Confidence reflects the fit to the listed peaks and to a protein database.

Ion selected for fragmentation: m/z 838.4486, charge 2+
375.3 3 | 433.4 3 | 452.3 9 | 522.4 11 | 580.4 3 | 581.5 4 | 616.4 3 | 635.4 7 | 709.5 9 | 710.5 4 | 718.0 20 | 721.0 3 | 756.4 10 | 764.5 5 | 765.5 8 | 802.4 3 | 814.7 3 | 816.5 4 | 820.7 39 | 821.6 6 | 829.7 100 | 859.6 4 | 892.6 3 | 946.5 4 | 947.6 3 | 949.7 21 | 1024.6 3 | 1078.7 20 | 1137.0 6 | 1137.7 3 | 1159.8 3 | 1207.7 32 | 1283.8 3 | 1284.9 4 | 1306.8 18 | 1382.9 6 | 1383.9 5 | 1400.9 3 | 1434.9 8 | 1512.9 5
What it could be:
1) QIKVEEGQEIFVEK [0.99]
Modifications: none | Intensity explained: 76% | Cleavages seen: 11 of 13 | Protein: Large ribosomal subunit protein bL21 (rplU, A6QHI9) | Residues: 11-24 | Taxon: Staphylococcus aureus | Observed mass: 1674.883 Da | Order not shown by the fragments: Q1-I2, E13-K14
Fragment ions:
375.3	y3
522.4	y4
635.4	y5
764.5	y6
892.6	y7
949.7	y8
1078.7	y9
1207.7	y10
1306.8	y11
1434.9	y12
718.0	y12^2
1400.9	b12
452.3	b4-NH3
580.4	b5-H2O
581.5	b5-NH3
709.5	b6-H2O
1024.6	b9-NH3
1137.7	b10-NH3
1283.8	b11-H2O
1284.9	b11-NH3
1382.9	b12-H2O
1512.9	b13-NH3
756.4	a7 or b13-H2O^2
829.7	parent-H2O^2

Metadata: Sample organism: Staphylococcus aureus subsp. aureus str. Newman. Glass-bead lysis, TCEP reduction, iodoacetamide alkylation, tryptic in-solution digest, C18 ZipTip desalting; nanoLC (20 cm C18, 180 min acetonitrile gradient) on Orbitrap Elite/Velos Pro, full scan at 60,000 resolution, top-20 CID MS/MS in ion trap. Sample conditions: strain: Newman; material: cells; medium: chemically defined medium without methionine; treatment: methionine addition after methionine deprivation; dose: 10 mM methionine. The sample was digested using trypsin. Fragments were measured at unit resolution, so match them within 0.5 m/z.